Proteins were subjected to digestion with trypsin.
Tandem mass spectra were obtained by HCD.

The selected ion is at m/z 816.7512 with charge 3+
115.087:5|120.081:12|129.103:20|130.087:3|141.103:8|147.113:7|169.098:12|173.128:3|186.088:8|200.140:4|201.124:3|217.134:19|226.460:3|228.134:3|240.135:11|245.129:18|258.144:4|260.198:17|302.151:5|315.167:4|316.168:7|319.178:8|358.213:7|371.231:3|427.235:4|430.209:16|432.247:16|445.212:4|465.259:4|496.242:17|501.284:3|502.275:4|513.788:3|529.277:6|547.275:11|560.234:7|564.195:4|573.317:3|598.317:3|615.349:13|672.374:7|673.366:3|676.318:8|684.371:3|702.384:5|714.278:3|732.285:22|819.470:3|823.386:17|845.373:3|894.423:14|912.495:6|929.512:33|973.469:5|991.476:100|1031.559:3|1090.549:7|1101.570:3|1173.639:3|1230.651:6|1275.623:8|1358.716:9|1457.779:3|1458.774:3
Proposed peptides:
1) KEPFISLNPFGQVPAFEDGDLK (prob. 99%)
Chemical formula: C114H170N26O34 | Precursor mass error: -2.2 ppm | Intensity explained: 85% | Bond coverage: 16 of 21 | Order not fixed by the main ion series: K1-E2, P3-I5, L7-N8, G19-D20
Peaks accounted for: y9 991.476, b8 929.512, y1-H2O 129.103, PF-CO internal 217.134, PF internal 245.129, y2 260.198, y7 823.386, y9++ 496.242, PFGQ internal 430.209, y4 432.247, y8 894.423, b5 615.349, b3-H2O++ 169.098, imm(F) 120.081, b2-H2O 240.135, y5 547.275, b12 1358.716, y12 1275.623, y6 676.318, GQ internal 186.088, PFI internal 358.213, PFISLN internal 672.374, PAF internal 316.168, y10 1090.549, PAFED internal 560.234, y1 147.113, b8-NH3 912.495, PFGQV internal 529.277, b11 1230.651, y9-H2O 973.469, PFG internal 302.151, b6 702.384, PAFE internal 445.212, b2 258.144, LN-CO internal 200.140, SLN internal 315.167, b8++ 465.259, IS-CO internal 173.128, IS internal 201.124, b13 isotope 1458.774, LN internal 228.134, b10 1173.639, b6-H2O 684.371, b9++ 513.788, y1-NH3 130.087, b13 1457.779